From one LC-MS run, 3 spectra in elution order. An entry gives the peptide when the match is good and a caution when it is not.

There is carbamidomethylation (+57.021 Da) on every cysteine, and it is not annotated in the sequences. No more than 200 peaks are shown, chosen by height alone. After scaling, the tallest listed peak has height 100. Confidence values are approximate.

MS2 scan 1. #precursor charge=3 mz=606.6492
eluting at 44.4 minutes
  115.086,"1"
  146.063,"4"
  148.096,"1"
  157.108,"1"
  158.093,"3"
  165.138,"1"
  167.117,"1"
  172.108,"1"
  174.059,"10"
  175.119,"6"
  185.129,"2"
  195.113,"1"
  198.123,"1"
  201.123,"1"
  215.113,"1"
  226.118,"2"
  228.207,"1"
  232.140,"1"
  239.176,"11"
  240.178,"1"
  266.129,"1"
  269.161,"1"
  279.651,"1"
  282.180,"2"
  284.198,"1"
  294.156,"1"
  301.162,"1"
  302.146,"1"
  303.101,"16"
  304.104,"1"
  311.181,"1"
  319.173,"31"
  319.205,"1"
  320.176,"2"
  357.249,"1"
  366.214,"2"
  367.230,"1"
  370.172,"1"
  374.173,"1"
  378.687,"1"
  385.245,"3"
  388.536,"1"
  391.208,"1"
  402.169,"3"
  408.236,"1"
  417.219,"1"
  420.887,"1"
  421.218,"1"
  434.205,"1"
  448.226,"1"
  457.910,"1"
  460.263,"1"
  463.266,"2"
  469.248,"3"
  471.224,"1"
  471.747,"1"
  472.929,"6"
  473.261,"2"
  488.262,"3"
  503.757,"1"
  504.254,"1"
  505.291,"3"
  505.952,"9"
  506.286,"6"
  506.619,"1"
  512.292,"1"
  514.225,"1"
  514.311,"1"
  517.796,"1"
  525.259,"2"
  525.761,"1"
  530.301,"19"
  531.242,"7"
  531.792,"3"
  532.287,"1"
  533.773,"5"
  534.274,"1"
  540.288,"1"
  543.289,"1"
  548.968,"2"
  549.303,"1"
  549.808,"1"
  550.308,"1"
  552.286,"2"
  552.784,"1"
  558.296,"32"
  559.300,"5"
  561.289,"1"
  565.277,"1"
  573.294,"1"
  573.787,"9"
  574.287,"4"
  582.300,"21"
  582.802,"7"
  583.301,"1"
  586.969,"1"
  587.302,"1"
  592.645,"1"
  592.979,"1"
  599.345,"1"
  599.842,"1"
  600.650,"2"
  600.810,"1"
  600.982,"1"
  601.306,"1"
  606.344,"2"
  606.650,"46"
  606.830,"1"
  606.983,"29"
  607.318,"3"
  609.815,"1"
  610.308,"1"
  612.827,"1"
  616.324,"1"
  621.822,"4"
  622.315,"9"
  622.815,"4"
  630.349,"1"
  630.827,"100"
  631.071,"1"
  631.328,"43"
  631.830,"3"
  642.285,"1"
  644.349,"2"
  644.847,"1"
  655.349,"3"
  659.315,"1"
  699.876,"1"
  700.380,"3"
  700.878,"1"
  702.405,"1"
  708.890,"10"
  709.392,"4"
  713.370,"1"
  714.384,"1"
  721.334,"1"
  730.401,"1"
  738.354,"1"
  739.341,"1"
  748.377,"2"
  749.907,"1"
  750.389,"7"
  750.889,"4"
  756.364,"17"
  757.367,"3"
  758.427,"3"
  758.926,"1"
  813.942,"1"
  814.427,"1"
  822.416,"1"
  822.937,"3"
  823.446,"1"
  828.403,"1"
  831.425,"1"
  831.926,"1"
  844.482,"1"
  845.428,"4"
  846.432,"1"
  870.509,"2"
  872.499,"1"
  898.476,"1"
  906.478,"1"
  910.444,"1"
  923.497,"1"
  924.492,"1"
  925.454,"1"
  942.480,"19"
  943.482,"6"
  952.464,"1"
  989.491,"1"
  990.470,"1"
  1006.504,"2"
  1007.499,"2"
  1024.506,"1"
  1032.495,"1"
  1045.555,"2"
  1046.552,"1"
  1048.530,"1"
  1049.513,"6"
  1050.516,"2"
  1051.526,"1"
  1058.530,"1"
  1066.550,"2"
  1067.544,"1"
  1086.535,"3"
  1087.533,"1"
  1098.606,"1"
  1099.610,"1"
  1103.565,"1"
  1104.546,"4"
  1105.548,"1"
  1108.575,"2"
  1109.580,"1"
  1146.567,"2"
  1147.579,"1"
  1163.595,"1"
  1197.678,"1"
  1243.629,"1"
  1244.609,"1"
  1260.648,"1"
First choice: no reliable match

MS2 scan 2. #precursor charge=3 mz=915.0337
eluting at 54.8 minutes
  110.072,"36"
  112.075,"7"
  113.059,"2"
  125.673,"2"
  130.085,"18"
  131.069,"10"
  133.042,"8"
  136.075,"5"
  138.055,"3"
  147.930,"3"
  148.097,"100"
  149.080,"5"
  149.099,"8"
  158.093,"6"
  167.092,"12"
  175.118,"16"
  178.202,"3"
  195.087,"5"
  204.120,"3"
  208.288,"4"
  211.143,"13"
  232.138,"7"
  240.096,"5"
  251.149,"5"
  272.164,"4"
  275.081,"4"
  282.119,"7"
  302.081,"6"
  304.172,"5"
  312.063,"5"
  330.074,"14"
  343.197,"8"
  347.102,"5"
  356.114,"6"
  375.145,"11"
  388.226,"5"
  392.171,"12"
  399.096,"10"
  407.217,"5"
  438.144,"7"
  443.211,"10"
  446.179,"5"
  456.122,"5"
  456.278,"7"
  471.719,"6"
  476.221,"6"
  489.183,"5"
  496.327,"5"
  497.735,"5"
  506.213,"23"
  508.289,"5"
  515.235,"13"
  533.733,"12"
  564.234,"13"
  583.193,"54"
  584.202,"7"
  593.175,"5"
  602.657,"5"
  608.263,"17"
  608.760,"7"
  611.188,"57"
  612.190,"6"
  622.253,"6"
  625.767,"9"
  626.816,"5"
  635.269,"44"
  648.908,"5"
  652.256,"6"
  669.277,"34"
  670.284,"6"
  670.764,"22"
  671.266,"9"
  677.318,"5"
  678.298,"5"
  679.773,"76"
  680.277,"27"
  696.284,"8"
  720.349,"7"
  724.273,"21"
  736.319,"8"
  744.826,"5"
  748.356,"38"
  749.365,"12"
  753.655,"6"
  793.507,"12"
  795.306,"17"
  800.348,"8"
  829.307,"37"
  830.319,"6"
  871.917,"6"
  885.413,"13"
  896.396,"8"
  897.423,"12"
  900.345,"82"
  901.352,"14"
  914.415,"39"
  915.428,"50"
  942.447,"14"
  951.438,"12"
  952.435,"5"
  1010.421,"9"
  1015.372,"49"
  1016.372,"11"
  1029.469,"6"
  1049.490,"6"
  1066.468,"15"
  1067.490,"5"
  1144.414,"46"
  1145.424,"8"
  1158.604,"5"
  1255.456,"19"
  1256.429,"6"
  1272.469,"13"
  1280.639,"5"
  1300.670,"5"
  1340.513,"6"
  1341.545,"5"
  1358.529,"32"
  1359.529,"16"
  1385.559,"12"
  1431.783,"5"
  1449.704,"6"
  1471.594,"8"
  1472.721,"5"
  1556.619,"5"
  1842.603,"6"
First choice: CGESGHLAK(me2)DCDLQEDACYNCGR, fairly confident
Molecular formula: C107H167N35O42S4
Cleavages seen: 12 of 22
Peak assignments: y7 = 900.345 | b12++ = 679.773 | y8 = 1015.372 | y9 = 1144.414 | y6 = 829.307 | H immonium = 110.072 | y5 = 669.277 | b12++ isotope = 680.277 | y4 = 506.213 | b12-H2O++ = 670.764 | y10-NH3 = 1255.456 | y1 = 175.118 | b10-NH3 = 1066.468 | y7 isotope = 901.352 | y10 = 1272.469 | y3 = 392.171 | GH-CO internal = 167.092 | b9-NH3 = 951.438 | b10-NH3++ = 533.733 | y11 = 1385.559 | y8 isotope = 1016.372 | y3-NH3 = 375.145 | b12-H2O++ isotope = 671.266 | y9 isotope = 1145.424 | b13++ = 736.319 | a1 = 133.042 | b14++ = 800.348 | AK(me2)D internal = 343.197 | SGH internal = 282.119 | LAK(me2)D internal = 456.278 | y2 = 232.138 | CYN internal = 438.144 | b9-NH3++ = 476.221 | y1-NH3 = 158.093 | y5 isotope = 670.284 | y5-NH3 = 652.256 | Y immonium = 136.075 | b3 = 347.102 | y4-NH3 = 489.183 | b9-NH3 isotope = 952.435 | GH internal = 195.087 | HL internal = 251.149 | NC internal = 275.081

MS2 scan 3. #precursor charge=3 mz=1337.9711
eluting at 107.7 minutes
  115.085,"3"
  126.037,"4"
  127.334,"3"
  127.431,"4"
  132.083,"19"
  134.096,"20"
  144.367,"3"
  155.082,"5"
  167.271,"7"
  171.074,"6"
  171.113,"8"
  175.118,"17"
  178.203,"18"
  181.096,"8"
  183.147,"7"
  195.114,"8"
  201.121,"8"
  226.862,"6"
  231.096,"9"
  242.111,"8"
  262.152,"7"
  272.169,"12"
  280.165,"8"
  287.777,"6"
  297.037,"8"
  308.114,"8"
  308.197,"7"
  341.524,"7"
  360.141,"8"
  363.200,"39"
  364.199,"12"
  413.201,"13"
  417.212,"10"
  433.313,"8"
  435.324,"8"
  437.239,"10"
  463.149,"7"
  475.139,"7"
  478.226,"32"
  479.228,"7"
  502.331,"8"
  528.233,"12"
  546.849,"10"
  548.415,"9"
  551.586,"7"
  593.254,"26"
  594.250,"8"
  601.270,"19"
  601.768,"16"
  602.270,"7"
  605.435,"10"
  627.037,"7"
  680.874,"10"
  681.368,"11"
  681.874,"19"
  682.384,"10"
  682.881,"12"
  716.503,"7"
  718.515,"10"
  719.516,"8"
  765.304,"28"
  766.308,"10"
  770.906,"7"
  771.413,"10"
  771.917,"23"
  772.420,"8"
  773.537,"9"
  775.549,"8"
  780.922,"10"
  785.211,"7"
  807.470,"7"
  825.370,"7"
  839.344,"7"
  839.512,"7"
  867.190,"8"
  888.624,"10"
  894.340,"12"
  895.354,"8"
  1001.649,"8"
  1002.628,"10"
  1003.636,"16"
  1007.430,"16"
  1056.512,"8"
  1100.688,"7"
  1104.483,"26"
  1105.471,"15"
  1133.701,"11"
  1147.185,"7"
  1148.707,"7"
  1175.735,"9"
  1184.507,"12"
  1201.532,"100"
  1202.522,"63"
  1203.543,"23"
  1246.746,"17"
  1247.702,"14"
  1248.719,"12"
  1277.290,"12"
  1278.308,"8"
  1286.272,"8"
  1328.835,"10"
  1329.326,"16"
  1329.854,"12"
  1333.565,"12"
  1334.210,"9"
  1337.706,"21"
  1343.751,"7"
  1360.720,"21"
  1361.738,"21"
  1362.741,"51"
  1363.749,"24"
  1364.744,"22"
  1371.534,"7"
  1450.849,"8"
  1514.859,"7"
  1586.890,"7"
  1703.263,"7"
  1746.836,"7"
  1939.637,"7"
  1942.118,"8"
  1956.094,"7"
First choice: (me2+4)-MIK(me2+4)LGLGIDEDDPTVDDTSAAVTEEMPPLEGDDDTSR, tentative
Peak assignments: y11 = 1201.532 | y3 = 363.200 | y4 = 478.226 | y7 = 765.304 | y5 = 593.254 | y10 = 1104.483 | y11++ = 601.270 | y1 = 175.118 | y11++ isotope = 601.768 | y9 = 1007.430 | DPTV internal = 413.201 | y11-NH3 = 1184.507 | y8 = 894.340 | PTVDD internal = 528.233 | y7 isotope = 766.308 | PPLE internal = 437.239 | TEE internal = 360.141 | y4 isotope = 479.228 | y11++ 2nd isotope = 602.270 | PPL internal = 308.197 | y2 = 262.152

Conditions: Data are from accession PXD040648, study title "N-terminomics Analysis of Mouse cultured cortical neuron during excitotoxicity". The sample under study is from Mus musculus. The study asks which neuronal proteins are proteolytically processed during glutamate-induced excitotoxicity, using N-terminomics (TAILS) on cultured mouse cortical neurons. Untreated neurons and neurons treated with 100 µM glutamate, with or without 20 µM calpeptin, for 30 or 240 min were differentially dimethyl-labelled and combined 1:1, in three biological replicates. These runs appear to be fractions of a calpeptin plus glutamate, 240 min, replicate 3 mix. The protein sample was treated with trypsin for digestion. Fragment spectra were generated by HCD and measured on LTQ Orbitrap.